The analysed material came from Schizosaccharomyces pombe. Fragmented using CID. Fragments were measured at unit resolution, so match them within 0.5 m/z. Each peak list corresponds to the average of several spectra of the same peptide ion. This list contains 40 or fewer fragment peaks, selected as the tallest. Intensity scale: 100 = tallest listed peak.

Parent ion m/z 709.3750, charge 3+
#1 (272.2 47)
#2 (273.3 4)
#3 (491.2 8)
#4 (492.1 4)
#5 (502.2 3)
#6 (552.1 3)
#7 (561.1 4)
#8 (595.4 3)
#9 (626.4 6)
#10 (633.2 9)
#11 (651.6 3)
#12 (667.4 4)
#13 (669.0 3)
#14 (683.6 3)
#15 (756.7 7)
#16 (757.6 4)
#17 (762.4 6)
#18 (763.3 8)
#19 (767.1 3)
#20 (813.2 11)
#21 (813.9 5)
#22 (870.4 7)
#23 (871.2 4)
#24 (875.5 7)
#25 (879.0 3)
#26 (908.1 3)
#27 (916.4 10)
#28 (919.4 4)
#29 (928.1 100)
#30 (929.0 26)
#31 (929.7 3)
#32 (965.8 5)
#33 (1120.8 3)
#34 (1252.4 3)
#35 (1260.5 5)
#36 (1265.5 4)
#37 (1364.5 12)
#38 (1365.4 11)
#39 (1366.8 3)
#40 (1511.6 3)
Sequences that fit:
1. VPVWLSSITHMLFLDDPR: 0.99
Modifications: none; Molecular formula: C99H152N24O26S; Share of listed intensity explained: 68%; Protein's organism: Schizosaccharomyces pombe; Residues whose order the peaks leave open: V1-P2, W4-L5, S6-H10, P17-R18
Ion assignments: 272.2 -> y2 +PR, 502.2 -> y4 +DD, 762.4 -> y6 +FL, 875.5 -> y7 +L, 916.4 -> y15^2, 965.8 -> y16^2 +V, 595.4 -> b5, 1120.8 -> b10, 561.1 -> b10^2, 626.4 -> b11^2 +M, 1364.5 -> b12 +L, 756.7 -> b13^2 +F, 813.2 -> b14^2 +L, 870.4 -> b15^2 +D, 928.1 -> b16^2 +D, 813.9 -> y14-H2O^2, 1365.4 -> b12 M+1